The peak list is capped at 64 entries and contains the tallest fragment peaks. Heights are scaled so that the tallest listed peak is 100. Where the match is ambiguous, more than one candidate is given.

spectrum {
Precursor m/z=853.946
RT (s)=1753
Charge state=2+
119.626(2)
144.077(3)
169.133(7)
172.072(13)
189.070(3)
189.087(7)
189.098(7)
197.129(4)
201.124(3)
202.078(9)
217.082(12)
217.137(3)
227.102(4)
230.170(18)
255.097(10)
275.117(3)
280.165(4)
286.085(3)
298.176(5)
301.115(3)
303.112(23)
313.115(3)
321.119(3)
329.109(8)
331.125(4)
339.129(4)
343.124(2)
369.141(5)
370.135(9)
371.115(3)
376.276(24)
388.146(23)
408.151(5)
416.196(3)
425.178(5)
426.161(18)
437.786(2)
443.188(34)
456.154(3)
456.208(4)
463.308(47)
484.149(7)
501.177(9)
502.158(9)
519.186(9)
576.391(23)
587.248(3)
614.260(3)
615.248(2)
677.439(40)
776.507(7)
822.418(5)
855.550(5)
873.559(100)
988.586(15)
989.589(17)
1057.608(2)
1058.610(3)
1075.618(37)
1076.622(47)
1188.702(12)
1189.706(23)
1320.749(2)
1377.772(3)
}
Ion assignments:
- y1 +K(tmt), 376.276
- y2 +S, 463.308
- y3 +L, 576.391
- y4 +T, 677.439
- y5 +V, 776.507
- y6 +P, 873.559
- y7 +D, 988.586
- y8 +S, 1075.618
- y9 +I, 1188.702
- b2 +SE, 217.082
- b3 +N, 331.125
- b4 +G, 388.146
- b5 +M, 519.186
- y6-H2O, 855.550
- y8-H2O, 1057.608
- b3-H2O, 313.115
- b4-H2O, 370.135
- b4-NH3, 371.115
- b5-H2O, 501.177
- b5-NH3, 502.158
- b6-H2O, 614.260
- b6-NH3, 615.248
- a2, 189.087
- int. NG-CO, 144.077
- int. PV-CO, 169.133
- int. NG, 172.072
- int. GM, 189.070
- int. PV, 197.129
- int. IS, 201.124
- int. PVT-H2O, 280.165
- int. PVT, 298.176
- int. ENG, 301.115
- int. NGM, 303.112
- int. NGMI, 416.196
- whole tag, 230.170
- y7 isotope, 989.589
- y8-H2O isotope, 1058.610
- y8 isotope, 1076.622
Best match: SENGMISDPVTLSK(tmt) [0.99]
PTMs: a TMT 6/10/11-plex tag on K14; Theoretical neutral mass: 1705.8759 Da; Matched intensity: 76%; Bond coverage: 12 of 13; Residues the ladder does not order: S1-E2

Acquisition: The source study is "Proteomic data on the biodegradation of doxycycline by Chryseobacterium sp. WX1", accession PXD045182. Taxon: Chryseobacterium sp. P567. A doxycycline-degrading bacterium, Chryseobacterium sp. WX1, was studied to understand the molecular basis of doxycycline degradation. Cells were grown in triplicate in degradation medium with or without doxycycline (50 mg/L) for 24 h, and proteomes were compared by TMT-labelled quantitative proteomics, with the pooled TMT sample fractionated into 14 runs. Recorded for this sample: strain: WX1; material: cells; time: 24 h; medium: doxycycline degradation medium. Protein cleavage by trypsin. Spectra from Orbitrap Exploris 480, fragmentation method HCD.